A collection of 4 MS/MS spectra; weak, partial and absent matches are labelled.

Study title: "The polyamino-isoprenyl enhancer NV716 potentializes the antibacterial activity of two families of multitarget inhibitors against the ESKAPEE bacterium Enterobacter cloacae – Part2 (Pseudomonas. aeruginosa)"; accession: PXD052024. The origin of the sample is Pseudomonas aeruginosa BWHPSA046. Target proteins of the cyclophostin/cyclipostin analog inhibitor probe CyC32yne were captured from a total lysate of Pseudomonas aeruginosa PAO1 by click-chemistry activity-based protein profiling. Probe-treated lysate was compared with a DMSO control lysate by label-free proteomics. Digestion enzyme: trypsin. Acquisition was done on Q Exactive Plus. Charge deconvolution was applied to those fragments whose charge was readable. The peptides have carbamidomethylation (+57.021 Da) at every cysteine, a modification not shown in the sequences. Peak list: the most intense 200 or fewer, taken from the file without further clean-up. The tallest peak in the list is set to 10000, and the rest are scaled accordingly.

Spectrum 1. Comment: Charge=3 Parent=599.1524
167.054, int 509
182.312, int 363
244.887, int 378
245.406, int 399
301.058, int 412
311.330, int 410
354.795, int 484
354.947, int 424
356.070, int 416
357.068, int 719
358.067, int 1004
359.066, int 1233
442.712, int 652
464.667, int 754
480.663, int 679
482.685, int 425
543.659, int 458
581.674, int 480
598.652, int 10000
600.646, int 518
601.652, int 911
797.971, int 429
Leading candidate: unidentified

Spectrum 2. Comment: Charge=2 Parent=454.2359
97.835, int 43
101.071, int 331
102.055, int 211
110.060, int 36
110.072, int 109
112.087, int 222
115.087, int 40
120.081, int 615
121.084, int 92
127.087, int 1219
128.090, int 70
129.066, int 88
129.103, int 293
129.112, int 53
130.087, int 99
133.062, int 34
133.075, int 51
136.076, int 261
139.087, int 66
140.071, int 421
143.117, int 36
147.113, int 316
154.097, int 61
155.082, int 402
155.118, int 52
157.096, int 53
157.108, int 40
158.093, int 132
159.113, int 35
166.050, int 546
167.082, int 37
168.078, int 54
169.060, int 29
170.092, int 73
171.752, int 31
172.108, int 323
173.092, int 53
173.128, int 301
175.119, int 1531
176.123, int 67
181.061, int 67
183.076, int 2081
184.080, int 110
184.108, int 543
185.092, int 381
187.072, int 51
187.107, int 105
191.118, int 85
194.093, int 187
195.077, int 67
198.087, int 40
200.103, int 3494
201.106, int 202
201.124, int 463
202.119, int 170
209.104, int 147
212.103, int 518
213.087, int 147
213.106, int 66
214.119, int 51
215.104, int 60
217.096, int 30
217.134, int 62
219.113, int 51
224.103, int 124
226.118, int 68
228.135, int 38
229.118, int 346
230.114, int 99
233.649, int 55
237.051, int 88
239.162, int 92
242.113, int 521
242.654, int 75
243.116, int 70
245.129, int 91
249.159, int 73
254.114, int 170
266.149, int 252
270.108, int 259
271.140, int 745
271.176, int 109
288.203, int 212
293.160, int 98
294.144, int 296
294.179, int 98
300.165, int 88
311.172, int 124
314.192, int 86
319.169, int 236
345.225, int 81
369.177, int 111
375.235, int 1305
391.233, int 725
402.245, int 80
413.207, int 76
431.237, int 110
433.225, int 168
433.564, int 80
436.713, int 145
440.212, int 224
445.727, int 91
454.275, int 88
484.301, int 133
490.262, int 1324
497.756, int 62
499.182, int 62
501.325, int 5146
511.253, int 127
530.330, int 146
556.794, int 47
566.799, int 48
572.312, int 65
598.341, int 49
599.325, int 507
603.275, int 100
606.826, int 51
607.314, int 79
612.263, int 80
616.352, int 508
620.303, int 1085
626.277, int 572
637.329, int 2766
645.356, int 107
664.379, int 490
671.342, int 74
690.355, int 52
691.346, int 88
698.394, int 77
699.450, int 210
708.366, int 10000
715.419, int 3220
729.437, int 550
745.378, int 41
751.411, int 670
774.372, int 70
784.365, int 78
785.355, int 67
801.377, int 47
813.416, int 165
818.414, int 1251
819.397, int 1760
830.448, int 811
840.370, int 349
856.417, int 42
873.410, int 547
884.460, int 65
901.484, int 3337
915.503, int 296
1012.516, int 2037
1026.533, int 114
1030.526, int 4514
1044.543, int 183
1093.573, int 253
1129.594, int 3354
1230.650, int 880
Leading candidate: AQAFDSLR
Conf.: 95%
Alternative assignments: -
Modified residues: none; Intensity explained: 42%; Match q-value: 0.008; Order taken from the database: A1-Q2
Ions assigned:
m/z 101.071: Imm-Q
m/z 112.087: Imm-R-NH3
m/z 120.081: Imm-F
m/z 121.084: Imm-F iso1
m/z 129.112: Imm-R
m/z 157.108: y1-H2O
m/z 158.093: y1-NH3
m/z 172.108: a2
m/z 173.128: SL-CO internal
m/z 175.119: y1
m/z 176.123: y1 iso1
m/z 183.076: b2-NH3
m/z 184.080: b2-NH3 iso1
m/z 191.118: AF-CO internal
m/z 200.103: b2
m/z 201.106: b2 iso1
m/z 201.124: SL internal
m/z 219.113: AF internal
m/z 254.114: b3-NH3
m/z 271.140: b3
m/z 271.176: y2-NH3
m/z 288.203: y2
m/z 319.169: y5++
m/z 375.235: y3
m/z 445.727: precursor-NH3++
m/z 490.262: y4
m/z 620.303: y5-NH3
m/z 637.329: y5
m/z 690.355: y6-H2O
m/z 691.346: y6-NH3
m/z 708.366: y6
m/z 818.414: y7-H2O
m/z 819.397: y7-NH3

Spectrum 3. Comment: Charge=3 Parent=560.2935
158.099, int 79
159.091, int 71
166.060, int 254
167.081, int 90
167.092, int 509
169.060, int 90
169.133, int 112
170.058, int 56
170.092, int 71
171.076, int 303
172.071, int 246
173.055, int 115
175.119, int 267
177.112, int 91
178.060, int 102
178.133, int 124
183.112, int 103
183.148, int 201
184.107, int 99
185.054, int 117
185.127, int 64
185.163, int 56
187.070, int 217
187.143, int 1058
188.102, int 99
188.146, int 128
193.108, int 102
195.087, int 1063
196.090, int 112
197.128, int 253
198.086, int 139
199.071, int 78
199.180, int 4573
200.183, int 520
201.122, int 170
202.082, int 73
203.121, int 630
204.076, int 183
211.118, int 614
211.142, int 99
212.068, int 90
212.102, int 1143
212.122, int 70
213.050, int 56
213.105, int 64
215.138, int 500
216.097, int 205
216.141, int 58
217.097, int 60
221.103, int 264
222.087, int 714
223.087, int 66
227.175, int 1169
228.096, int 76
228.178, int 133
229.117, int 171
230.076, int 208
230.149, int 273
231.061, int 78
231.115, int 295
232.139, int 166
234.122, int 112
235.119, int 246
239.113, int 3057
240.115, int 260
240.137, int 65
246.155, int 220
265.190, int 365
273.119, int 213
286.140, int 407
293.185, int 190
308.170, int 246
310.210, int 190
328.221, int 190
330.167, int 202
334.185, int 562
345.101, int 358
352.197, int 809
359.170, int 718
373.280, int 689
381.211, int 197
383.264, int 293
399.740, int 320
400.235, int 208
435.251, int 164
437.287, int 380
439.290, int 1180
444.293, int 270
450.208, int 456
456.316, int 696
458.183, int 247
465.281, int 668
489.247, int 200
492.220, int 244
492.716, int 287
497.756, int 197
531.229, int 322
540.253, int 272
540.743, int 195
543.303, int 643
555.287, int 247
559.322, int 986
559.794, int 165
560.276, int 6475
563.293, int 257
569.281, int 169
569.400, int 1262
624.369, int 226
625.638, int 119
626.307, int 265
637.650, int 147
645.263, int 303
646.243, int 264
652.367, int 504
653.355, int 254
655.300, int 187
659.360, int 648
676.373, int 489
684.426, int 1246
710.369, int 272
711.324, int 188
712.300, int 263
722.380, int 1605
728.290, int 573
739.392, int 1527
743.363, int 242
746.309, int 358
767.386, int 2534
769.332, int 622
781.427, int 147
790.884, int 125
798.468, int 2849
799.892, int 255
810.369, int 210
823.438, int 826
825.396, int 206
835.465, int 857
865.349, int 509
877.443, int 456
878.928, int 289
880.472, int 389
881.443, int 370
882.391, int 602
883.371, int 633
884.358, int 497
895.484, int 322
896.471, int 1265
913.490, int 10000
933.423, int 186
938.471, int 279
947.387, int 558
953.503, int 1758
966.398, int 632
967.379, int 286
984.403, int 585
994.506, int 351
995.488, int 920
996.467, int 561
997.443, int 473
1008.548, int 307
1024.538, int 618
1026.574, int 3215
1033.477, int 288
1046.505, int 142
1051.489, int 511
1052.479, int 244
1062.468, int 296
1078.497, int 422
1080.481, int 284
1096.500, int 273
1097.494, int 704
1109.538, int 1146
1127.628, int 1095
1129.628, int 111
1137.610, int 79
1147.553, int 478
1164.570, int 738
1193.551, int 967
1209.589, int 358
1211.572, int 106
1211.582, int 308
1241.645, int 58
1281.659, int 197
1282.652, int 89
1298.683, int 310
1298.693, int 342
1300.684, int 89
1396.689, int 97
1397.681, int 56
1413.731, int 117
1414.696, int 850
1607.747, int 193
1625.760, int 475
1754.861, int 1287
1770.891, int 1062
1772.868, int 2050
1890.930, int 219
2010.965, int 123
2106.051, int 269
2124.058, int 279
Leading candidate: unidentified

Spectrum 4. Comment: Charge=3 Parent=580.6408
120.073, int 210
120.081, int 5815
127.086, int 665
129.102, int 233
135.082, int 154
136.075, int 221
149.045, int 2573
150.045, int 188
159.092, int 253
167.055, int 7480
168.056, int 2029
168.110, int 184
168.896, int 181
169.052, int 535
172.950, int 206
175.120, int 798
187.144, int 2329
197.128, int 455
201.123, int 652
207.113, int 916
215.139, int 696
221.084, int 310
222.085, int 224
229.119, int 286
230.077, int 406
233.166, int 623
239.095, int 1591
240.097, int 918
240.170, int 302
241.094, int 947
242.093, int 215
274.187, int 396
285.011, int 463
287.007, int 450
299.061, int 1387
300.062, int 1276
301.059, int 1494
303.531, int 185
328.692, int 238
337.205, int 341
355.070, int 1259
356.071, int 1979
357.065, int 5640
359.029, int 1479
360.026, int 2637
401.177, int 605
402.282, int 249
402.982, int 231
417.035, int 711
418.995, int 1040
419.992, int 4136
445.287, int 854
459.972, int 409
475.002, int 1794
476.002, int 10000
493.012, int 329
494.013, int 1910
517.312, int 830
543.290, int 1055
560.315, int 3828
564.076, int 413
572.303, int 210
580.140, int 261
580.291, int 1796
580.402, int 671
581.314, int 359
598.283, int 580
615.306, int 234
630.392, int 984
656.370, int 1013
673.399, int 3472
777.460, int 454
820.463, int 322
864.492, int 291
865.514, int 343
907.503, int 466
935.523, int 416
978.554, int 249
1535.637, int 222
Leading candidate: unknown